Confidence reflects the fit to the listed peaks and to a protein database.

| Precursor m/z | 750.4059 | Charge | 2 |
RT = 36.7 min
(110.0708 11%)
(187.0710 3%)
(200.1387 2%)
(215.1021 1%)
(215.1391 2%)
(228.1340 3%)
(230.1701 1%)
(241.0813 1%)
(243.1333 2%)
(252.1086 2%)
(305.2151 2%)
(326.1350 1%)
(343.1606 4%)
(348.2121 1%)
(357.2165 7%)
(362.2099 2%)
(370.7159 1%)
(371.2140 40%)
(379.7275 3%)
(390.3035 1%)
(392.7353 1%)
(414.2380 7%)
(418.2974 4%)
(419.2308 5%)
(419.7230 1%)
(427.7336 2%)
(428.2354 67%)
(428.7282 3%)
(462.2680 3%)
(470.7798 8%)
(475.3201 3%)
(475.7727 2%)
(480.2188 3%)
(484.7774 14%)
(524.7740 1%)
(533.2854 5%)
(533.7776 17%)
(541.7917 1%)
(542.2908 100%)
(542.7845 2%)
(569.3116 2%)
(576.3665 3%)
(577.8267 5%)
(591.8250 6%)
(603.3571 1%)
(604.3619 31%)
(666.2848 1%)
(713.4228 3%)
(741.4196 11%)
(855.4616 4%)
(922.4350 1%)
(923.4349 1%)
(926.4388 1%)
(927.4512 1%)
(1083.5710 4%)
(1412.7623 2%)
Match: (+304.21)-LGEHNIDVLEG
Match confidence: confident, 99%
Other contenders: none found
Theoretical neutral mass: 1498.7952 Da; Precursor error: +1.4 ppm; Matched intensity: 75%; Bonds covered: 8 of 10; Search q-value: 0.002; Species: Sus scrofa; Neutral mass: 1498.797 Da
Peak identities:
(110.0708 11%) [immonium H]
(187.0710 3%) [y2-H2O]
(200.1387 2%) [internal-NI-CO]
(215.1021 1%) [internal-DV]
(215.1391 2%) [internal-LE-CO]
(228.1340 3%) [internal-NI]
(230.1701 1%) [n/a]
(241.0813 1%) [n/a]
(243.1333 2%) [internal-LE]
(252.1086 2%) [internal-HN]
(305.2151 2%) [intact tag]
(326.1350 1%) [n/a]
(343.1606 4%) [internal-NID]
(348.2121 1%) [n/a]
(357.2165 7%) [n/a]
(362.2099 2%) [n/a]
(370.7159 1%) [n/a]
(371.2140 40%) [n/a]
(379.7275 3%) [n/a]
(390.3035 1%) [a1]
(392.7353 1%) [n/a]
(414.2380 7%) [n/a]
(418.2974 4%) [b1]
(419.2308 5%) [b5-H2O 2+]
(419.7230 1%) [b5-NH3 2+]
(427.7336 2%) [n/a]
(428.2354 67%) [b5 2+]
(428.7282 3%) [n/a]
(462.2680 3%) [n/a]
(470.7798 8%) [n/a]
(475.3201 3%) [b2]
(475.7727 2%) [b6-H2O 2+]
(480.2188 3%) [internal-HNID]
(484.7774 14%) [b6 2+]
(524.7740 1%) [n/a]
(533.2854 5%) [b7-H2O 2+]
(533.7776 17%) [b7-NH3 2+]
(541.7917 1%) [n/a]
(542.2908 100%) [b7 2+]
(542.7845 2%) [n/a]
(569.3116 2%) [n/a]
(576.3665 3%) [a3]
(577.8267 5%) [n/a]
(591.8250 6%) [b8 2+]
(603.3571 1%) [n/a]
(604.3619 31%) [b3]
(666.2848 1%) [n/a]
(713.4228 3%) [a4]
(741.4196 11%) [b4]
(855.4616 4%) [b5]
(922.4350 1%) [n/a]
(923.4349 1%) [n/a]
(926.4388 1%) [n/a]
(927.4512 1%) [n/a]
(1083.5710 4%) [b7]
(1412.7623 2%) [n/a]

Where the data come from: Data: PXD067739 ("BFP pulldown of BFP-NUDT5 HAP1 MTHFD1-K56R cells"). The sample originates from Homo sapiens. Recorded for this sample: strain: HAP1; material: cells; genotype: MTHFD1 K56R; extract: BFP pulldown. Enzyme used for proteolysis: trypsin. The instrument in this experiment was Orbitrap Fusion Lumos; ions were fragmented by HCD.